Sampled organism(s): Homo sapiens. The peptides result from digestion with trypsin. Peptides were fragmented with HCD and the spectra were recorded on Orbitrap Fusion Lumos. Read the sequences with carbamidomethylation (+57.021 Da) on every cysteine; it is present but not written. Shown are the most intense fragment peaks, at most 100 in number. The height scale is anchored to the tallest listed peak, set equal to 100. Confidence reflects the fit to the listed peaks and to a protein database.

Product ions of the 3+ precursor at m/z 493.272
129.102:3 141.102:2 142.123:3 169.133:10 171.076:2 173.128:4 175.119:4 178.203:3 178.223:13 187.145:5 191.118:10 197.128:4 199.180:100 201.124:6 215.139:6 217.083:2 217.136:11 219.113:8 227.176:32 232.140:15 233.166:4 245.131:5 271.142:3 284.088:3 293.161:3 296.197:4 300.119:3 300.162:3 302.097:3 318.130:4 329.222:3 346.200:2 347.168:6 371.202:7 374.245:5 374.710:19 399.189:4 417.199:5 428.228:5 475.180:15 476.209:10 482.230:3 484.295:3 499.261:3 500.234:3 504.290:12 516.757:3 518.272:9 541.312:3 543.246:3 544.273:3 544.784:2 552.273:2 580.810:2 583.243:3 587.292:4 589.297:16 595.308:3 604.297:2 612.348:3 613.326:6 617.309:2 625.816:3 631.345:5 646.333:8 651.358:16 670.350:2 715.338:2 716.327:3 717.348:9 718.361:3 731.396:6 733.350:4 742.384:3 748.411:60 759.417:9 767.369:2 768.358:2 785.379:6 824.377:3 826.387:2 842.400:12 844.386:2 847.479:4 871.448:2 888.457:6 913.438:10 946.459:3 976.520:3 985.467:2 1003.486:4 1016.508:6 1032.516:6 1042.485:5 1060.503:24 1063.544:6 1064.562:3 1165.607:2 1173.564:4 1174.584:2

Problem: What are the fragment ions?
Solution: 175.119 (y1) | 187.145 (a2) | 197.128 (b2-H2O) | 215.139 (b2) | 296.197 (b3-H2O) | 300.119 (internal TSE-H2O) | 318.130 (internal TSE) | 374.710 (y5++) | 417.199 (internal VTSE) | 504.290 (y3) | 613.326 (b6-H2O) | 651.358 (y4) | 748.411 (y5) | 847.479 (y6) | 976.520 (y7) | 1063.544 (y8)

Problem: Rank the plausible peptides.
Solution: ITVTSEVPFSK[+114.0429]R (99%)

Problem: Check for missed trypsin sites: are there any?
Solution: No missed cleavages.

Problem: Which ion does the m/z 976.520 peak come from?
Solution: The annotation at m/z 976.520 is y7, which stands for the last 7 residues (EVPFSKR), charge 1+.

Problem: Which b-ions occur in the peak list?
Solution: b2.